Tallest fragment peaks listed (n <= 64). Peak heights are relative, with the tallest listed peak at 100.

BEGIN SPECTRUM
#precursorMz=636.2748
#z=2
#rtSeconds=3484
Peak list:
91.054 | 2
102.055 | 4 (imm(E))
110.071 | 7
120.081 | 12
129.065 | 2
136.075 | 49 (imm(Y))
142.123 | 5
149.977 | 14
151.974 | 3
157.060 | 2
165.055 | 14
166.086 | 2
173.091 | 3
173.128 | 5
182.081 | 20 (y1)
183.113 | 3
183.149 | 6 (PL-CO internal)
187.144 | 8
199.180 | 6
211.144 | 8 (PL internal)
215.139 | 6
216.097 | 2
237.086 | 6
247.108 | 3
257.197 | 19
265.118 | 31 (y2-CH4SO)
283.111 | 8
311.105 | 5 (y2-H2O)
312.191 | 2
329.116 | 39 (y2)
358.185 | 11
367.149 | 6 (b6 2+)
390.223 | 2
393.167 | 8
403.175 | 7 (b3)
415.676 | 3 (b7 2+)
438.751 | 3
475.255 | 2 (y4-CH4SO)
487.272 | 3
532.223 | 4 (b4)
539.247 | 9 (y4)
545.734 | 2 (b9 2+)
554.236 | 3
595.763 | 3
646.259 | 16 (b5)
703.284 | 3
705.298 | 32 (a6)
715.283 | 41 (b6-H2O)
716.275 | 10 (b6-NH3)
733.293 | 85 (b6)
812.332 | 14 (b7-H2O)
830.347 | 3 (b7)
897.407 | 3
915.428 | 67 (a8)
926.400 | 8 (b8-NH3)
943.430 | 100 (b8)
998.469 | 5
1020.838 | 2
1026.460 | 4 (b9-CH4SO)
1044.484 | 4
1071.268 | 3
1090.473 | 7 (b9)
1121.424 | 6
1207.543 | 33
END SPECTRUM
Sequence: RMDENSPLM[+15.9949]Y - 99%
Molecular formula: C52H82N14O19S2
Error: +2.2 ppm
Share of listed intensity explained: 72%
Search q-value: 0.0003
Protein: Inositol 1,4,5-trisphosphate-gated calcium channel ITPR1 (ITPR1, Q14643)
Organism: Homo sapiens
Stretches of unproven order: R1-D3

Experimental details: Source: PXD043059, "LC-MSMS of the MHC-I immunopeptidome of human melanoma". The sample was sourced from Homo sapiens. Experimental condition: extract: MHC class I immunoprecipitated peptides. The analysis was done without digesting the sample with a protease. Which instrument? orbitrap.